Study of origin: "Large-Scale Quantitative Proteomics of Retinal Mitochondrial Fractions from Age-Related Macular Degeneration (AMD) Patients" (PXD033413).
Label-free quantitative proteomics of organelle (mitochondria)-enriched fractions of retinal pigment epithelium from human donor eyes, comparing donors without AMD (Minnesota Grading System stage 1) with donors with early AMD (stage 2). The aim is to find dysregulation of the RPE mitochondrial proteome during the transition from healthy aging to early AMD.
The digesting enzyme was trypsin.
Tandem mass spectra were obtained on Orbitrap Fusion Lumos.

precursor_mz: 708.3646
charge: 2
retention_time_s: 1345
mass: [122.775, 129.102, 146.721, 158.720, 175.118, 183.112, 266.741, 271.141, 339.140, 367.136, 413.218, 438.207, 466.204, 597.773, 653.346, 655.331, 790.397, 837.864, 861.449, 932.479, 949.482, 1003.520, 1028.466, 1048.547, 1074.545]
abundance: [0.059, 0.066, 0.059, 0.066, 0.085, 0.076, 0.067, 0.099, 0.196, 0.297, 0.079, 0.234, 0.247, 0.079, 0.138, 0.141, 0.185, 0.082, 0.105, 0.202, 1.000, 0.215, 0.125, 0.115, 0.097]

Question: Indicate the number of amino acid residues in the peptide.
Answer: Its length is 15 residues.

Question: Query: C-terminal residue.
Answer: Residue: arginine (R).

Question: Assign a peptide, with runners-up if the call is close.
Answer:
* AAQAAAAAHAAQAHR (99%)

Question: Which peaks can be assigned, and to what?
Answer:
- y1+, 175.118
- b3+, 271.141
- b5+, 413.218
- y6+, 653.346
- y7+, 790.397
- y8+, 861.449
- y9+, 932.479
- y10+, 1003.520
- y11+, 1074.545

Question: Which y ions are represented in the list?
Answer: y1, y6, y7, y8, y9, y10 and y11.

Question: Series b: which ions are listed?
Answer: b3 and b5.

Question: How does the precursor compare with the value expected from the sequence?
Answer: Against the calculated m/z of 708.3662, the error is -2.2 ppm.